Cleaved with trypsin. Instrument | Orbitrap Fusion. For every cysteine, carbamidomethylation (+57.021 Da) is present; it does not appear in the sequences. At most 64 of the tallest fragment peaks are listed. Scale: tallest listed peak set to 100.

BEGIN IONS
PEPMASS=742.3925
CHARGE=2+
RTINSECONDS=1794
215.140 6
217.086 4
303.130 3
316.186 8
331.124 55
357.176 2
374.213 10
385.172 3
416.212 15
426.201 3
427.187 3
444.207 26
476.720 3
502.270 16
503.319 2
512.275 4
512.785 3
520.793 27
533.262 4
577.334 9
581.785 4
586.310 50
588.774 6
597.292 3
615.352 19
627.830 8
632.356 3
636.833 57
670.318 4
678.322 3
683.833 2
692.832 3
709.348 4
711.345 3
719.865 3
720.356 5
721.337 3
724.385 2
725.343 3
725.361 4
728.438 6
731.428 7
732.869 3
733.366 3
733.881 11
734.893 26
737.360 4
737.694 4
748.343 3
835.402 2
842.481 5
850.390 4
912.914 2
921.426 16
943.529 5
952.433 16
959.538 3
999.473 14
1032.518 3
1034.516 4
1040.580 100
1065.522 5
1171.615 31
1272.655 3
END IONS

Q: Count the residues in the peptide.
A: Length: 13 residues.

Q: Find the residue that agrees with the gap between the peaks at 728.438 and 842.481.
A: A gap of 114.043 fits asparagine (N), residue mass 114.043.

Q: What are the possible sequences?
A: SENLPTNLIQAQR, 0.99

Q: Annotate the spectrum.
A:
a3 303.130
b3 331.124
int ENL 357.176
y3 374.213
a4 416.212
b4 444.207
y4 502.270
y9-17(2+) 512.275
y9(2+) 520.793
y10(2+) 577.334
y5 615.352
y6 728.438
precursor-17(2+) 733.881
y7 842.481
y8 943.529
y9 1040.580

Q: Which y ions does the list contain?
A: y3, y4, y5, y6, y7, y8, y9 and y10.

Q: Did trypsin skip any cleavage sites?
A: It has none.

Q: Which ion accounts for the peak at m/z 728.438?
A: The annotation at m/z 728.438 is y6, which stands for the last 6 residues (LIQAQR), charge 1+.

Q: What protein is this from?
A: 6-phosphogluconate dehydrogenase, decarboxylating (SAMN02927916_2314, A0ABY0LQD1, Flavobacterium anhuiense), residues 434 to 446 (shared; other genes: 1).